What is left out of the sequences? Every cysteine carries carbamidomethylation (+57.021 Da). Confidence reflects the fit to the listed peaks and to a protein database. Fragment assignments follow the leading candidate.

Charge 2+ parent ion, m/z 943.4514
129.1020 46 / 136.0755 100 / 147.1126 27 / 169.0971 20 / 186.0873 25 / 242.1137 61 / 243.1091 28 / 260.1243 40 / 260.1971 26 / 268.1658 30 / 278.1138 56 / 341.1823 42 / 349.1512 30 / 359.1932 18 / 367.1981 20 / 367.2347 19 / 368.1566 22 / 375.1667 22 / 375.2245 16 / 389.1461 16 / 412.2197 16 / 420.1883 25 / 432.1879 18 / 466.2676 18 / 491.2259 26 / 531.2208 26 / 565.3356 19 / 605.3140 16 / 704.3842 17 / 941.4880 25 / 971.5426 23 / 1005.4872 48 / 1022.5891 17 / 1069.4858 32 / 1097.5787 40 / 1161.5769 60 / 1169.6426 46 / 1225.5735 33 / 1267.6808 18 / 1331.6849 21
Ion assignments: y1-H2O at 129.1020, imm(Y) at 136.0755, y1 at 147.1126, internal NAG at 243.1091, y2 at 260.1971, internal AYN at 349.1512, b4 at 420.1883, b5 at 491.2259, b6-NH3 at 531.2208, b11 at 1005.4872, y9 at 1069.4858, y11-CH4SO at 1161.5769, y11 at 1225.5735, y13-CH4SO at 1331.6849
Sequences that fit:
  AAYNAGIGVGMNM[Oxidation]NM[Oxidation]VIK (prob. 0.30)
  AAYNAGIGVGM[Oxidation]NM[Oxidation]NMVIK (prob. 0.30)
  AAYNAGIGVGM[Oxidation]NMNM[Oxidation]VIK (prob. 0.30)
Too few site-determining ions to place the modification firmly.

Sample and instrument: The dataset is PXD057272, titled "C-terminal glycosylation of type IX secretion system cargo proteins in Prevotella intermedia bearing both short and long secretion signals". This sample is of Prevotella intermedia ATCC 25611 = DSM 20706 origin. Sample conditions: strain: ATCC 25611; medium: brain-heart infusion and tryptic soy broth with hemin, vitamin K and cysteine; time: 24 h growth. The proteins were cleaved with trypsin. MS/MS acquired on Orbitrap Fusion Lumos.